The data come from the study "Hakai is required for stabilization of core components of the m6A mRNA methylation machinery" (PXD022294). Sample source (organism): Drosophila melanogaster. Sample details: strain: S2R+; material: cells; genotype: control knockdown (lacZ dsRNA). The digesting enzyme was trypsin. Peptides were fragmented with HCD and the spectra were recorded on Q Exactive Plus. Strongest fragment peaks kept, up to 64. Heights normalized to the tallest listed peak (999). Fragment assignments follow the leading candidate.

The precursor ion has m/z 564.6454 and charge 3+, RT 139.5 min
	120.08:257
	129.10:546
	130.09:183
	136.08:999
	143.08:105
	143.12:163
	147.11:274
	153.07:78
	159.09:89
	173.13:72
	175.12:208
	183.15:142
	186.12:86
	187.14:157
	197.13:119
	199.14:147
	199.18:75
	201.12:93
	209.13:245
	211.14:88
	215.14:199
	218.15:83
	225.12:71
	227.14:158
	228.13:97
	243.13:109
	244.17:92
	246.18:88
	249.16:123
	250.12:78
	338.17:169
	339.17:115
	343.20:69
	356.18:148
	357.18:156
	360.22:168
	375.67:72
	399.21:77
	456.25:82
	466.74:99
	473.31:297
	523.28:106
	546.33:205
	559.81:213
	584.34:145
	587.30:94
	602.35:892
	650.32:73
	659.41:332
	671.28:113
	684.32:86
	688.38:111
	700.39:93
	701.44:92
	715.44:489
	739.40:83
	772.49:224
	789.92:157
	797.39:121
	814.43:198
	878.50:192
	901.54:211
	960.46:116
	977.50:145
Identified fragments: y1-18 = 129.10; y1-17 = 130.09; Imm-Y = 136.08; y1 = 147.11; a2 = 187.14; b2-18 = 197.13; b2 = 215.14; EL-18 internal = 225.12; LN internal = 228.13; EL internal = 243.13; y2 = 246.18; ELN-18 internal = 339.17; y3-17 = 343.20; ELN internal = 357.18; y3 = 360.22; b7-17^2 = 399.21; ELNV internal = 456.25; y4 = 473.31; y5-18 = 584.34; b5 = 587.30; y5 = 602.35; b6 = 700.39; y6 = 715.44; y12^2 = 739.40; y13^2 = 789.92; b7 = 814.43; y7 = 878.50; b8 = 977.50
Sequence: ITKDELNYIELNVK, high
Modifications: none; Elemental formula: C76H126N18O25; Intensity explained: 56%; Backbone bonds with an ion: 11 of 13; Source protein: Major facilitator superfamily transporter 17, isoform F (MFS17, Q494G7); Species: Drosophila melanogaster; Measured neutral mass: 1690.914 Da; Order taken from the database: K3-E5